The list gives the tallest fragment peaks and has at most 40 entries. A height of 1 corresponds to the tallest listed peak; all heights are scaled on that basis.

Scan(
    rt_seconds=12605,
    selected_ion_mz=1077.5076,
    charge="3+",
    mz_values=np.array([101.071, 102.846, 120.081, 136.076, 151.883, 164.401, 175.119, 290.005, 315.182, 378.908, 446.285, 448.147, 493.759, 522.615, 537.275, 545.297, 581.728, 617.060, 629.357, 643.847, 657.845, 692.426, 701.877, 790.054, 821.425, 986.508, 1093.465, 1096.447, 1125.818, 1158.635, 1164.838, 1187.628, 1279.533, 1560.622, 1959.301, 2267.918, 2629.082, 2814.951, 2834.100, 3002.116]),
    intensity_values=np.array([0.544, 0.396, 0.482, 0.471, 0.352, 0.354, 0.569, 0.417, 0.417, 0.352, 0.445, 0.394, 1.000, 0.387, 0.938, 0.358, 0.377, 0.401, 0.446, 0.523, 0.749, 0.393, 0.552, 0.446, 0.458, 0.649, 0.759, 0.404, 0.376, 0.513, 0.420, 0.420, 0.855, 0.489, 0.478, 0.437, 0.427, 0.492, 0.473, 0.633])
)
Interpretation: [+229.1629]-RQDLEDSLQAQQYFADANEAESWMR
Match confidence: highly likely
Competing matches: none close
Molecular formula: C135[13C]4H209N38[15N]O48S; Theoretical neutral mass: 3229.4937 Da; Mass error: +2.2 ppm; Bond coverage: 8 of 24; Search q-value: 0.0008; Species: Oryctolagus cuniculus; Observed mass: 3229.501 Da
Peak identities: 101.071 [imm(Q)] | 120.081 [imm(F)] | 136.076 [imm(Y)] | 175.119 [y1+] | 315.182 [b3++] | 493.759 [b6++] | 537.275 [b7++] | 629.357 [b3+] | 657.845 [b9++] | 821.425 [b12++] | 986.508 [b6+] | 1093.465 [y9+] | 1279.533 [y11+]

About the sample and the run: The sample analysed here came from Oryctolagus cuniculus. Conditions of this sample: strain: New Zealand White; material: left ventricular myocardium; tmt channels: daunorubicin-treated and saline control, 3 animals each. The proteins had been digested by trypsin. Fragmentation by HCD; spectra measured on Q Exactive.